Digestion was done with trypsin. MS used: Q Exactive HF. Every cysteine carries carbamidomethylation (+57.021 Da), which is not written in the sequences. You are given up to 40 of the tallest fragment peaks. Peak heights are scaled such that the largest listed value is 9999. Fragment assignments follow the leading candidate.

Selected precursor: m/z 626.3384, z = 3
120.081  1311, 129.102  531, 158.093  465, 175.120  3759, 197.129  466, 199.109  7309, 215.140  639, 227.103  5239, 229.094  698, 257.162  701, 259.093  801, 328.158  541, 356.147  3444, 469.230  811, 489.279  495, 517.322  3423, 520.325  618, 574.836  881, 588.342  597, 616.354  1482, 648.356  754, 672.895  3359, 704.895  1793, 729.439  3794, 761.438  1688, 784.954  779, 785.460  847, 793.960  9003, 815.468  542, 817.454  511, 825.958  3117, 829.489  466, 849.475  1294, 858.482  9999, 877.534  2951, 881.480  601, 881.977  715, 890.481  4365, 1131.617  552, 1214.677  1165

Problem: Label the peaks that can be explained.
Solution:
m/z 120.08: imm. F
m/z 158.09: y1-17
m/z 175.12: y1
m/z 199.11: a2
m/z 227.10: b2
m/z 257.16: y2-17
m/z 259.09: int. EE
m/z 356.15: b3
m/z 469.23: b4
m/z 517.32: y8^2+
m/z 520.33: y4
m/z 574.84: y9^2+
m/z 616.35: y10-64^2+
m/z 648.36: y10^2+
m/z 672.90: y11-64^2+
m/z 704.90: y11^2+
m/z 729.44: y12-64^2+
m/z 761.44: y12^2+
m/z 793.96: y13-64^2+
m/z 817.45: y13-17^2+
m/z 825.96: y13^2+
m/z 858.48: y14-64^2+
m/z 877.53: y7
m/z 881.48: y14-18^2+
m/z 881.98: y14-18^2+ isotope
m/z 890.48: y14^2+

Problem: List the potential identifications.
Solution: PEEIIM[+15.9949]DRPFLFVVR
Conf.: high, 99%
Could also be: none in contention

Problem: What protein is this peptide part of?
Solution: Plasminogen activator inhibitor 1 (SERPINE1, P05121), residues 372 to 386.

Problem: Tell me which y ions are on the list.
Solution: y1, y4, y7, y8, y9, y10, y11, y12, y13 and y14.